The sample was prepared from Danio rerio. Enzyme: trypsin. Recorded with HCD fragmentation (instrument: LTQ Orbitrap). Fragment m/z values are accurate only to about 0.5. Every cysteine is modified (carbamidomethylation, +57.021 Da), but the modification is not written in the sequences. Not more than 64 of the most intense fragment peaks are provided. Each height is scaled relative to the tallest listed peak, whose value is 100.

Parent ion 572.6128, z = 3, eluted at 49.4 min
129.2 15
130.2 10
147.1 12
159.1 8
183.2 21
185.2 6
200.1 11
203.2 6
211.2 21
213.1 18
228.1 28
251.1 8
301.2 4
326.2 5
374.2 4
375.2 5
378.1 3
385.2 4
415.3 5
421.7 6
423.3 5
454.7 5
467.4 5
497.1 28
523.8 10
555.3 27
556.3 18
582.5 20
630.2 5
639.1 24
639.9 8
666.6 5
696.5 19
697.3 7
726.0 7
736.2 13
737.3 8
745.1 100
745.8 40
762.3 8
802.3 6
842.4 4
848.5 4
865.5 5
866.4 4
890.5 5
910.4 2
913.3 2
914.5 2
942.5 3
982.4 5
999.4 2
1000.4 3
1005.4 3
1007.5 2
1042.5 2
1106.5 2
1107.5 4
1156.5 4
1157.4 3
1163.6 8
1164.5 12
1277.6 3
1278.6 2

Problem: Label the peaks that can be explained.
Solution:
- y1 +K, 147.1
- y6, 762.3
- y7 +K, 890.5
- y8 +D, 1005.4
- y9 +T, 1106.5
- y10 +G, 1163.6
- y10++, 582.5
- y11++ +I, 639.1
- y12++ +D, 696.5
- y13++ +P, 745.1
- y13+++, 497.1
- b2 +LN, 228.1
- y1-H2O, 129.2
- b2-NH3, 211.2
- a2, 200.1
- y13-H2O++ or y13-NH3++, 736.2
- imm. W, 159.1

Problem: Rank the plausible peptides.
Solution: LNPDIGTDKDAENWK, probability 99%

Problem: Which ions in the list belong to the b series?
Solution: b2.

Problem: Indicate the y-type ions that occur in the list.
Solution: y1, y6, y7, y8, y9, y10, y11, y12 and y13.

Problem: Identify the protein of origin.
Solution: L-lactate dehydrogenase B-A chain (ldhba, Q9PVK4), residues 215 to 229.